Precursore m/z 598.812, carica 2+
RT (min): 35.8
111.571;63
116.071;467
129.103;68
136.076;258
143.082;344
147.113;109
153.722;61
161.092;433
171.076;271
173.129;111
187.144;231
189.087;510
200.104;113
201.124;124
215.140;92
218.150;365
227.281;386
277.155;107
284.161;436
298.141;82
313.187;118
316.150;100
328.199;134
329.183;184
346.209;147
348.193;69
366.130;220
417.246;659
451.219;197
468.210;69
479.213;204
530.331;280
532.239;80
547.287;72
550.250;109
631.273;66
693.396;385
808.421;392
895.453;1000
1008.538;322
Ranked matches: {"STLSDYIAQAK": "99%"}
Chemical formula: C52H85N13O19; Explained intensity: 79%; Specificity: one end was not made by the enzyme; Order not fixed by the main ion series: S1-T2
Ion assignments:
y(1)-H2O: 129.103
Imm-Y: 136.076
y(1): 147.113
a(2): 161.092
b(2)-H2O: 171.076
internal-TL-CO: 187.144
b(2): 189.087
internal-AQ: 200.104
y(2)-NH3: 201.124
internal-TL: 215.140
y(2): 218.150
internal-YI: 277.155
b(3)-H2O: 284.161
internal-LSD-H2O: 298.141
internal-IAQ: 313.187
internal-LSD: 316.150
y(3)-H2O: 328.199
y(3)-NH3: 329.183
y(3): 346.209
internal-YIA: 348.193
internal-SDY: 366.130
y(4): 417.246
internal-LSDY: 479.213
y(5): 530.331
y(6): 693.396
y(7): 808.421
y(8): 895.453
y(9): 1008.538

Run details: Protein cleavage by trypsin. Note that fragmentation was by HCD.